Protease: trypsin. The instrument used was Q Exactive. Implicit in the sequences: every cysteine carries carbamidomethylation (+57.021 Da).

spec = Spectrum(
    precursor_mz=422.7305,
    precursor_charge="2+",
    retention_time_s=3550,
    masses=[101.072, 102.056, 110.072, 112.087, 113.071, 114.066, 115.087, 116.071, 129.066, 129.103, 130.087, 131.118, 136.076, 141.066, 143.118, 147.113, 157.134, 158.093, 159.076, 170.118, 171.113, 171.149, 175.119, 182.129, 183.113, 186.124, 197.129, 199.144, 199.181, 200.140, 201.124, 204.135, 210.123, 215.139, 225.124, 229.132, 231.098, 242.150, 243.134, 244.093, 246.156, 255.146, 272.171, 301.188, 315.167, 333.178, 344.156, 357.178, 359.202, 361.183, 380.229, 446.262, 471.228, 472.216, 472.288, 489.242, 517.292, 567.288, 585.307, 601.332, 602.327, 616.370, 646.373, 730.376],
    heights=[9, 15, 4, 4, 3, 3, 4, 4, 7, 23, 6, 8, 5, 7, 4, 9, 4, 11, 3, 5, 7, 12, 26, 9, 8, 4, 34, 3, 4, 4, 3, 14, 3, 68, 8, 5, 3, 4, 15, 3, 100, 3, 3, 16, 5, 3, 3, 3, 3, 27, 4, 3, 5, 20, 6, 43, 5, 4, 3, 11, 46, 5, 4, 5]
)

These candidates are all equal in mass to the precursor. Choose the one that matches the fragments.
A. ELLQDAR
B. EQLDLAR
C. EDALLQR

Option A. Counting the matched b and y ions gives 6 for A, 2 for B and 1 for C.

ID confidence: 99%
Assignments: 246.156 is y(2), 215.139 is a(2), 602.327 is y(5), 489.242 is y(4), 361.183 is y(3), 175.119 is y(1), 472.216 is y(4)-17, 102.056 is a(1), 243.134 is b(2), 158.093 is y(1)-17, 101.072 is immonium Q, 225.124 is b(2)-18, 471.228 is y(4)-18, 229.132 is y(2)-17, 242.150 is internal LQ, 112.087 is immonium R-17, 244.093 is internal QD, 344.156 is y(3)-17, 357.178 is internal LQD